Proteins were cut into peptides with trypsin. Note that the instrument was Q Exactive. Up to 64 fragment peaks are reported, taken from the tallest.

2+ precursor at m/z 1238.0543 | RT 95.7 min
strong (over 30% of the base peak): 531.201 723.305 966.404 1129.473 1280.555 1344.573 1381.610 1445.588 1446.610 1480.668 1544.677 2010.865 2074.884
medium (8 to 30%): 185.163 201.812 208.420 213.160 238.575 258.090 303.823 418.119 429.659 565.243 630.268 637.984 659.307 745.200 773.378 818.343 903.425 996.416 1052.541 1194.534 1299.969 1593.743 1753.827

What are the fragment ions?
y4 565.243
y6 723.305
y8 966.404
y9 1129.473
y11 1344.573
y12 1445.588
y13 1544.677
y17 2074.884
b2 213.160
b7 818.343
y6-CH4SO 659.307
y11-CH4SO 1280.555
y12-CH4SO 1381.610
y17-CH4SO 2010.865
a2 185.163
internal PC[Carbamidomethyl] 258.090
internal PC[Carbamidomethyl]C[Carbamidomethyl] 418.119
internal PC[Carbamidomethyl]C[Carbamidomethyl]I 531.201
internal PC[Carbamidomethyl]C[Carbamidomethyl]IV 630.268

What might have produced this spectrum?
  LVTSPC[Carbamidomethyl]C[Carbamidomethyl]IVTSQYGWSANM[Oxidation]ER - confident

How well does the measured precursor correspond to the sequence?
That is an error of -3.6 ppm, since the calculated m/z is 1238.0587.

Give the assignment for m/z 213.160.
For m/z 213.160, the assignment is b2: the first 2 residues (LV), charge 1+.